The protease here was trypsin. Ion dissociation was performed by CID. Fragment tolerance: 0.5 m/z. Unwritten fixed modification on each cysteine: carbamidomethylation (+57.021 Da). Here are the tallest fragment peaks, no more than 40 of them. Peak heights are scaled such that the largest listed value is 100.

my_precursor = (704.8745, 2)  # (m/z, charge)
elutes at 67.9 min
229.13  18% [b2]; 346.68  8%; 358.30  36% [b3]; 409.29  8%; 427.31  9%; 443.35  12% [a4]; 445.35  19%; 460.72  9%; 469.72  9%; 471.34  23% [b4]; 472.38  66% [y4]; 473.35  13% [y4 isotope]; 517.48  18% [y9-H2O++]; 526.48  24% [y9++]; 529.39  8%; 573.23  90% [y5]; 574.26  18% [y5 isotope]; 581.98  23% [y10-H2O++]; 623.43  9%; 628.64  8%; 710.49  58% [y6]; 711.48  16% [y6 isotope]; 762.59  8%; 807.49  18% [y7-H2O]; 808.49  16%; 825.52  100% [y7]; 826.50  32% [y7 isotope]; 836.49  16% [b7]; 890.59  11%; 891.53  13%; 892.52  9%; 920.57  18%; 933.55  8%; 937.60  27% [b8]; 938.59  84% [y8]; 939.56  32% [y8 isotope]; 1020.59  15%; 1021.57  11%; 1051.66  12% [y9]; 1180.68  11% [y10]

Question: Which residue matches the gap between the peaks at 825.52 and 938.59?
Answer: The difference is 113.07, which corresponds to leucine or isoleucine (L/I), residue mass 113.08.

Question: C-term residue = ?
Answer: The residue is arginine (R).

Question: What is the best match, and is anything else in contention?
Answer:
- VEEIIDHTPTVR (confidence 0.99)

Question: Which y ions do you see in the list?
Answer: y4, y5, y6, y7, y8, y9 and y10.

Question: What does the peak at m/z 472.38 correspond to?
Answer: m/z 472.38 is due to y4, that is, the last 4 residues (PTVR), charge 1+.

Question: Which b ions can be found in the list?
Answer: b2, b3, b4, b7 and b8.

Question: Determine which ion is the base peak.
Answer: That's y7 at m/z 825.52, in other words the last 7 residues (DHTPTVR), charge 1+.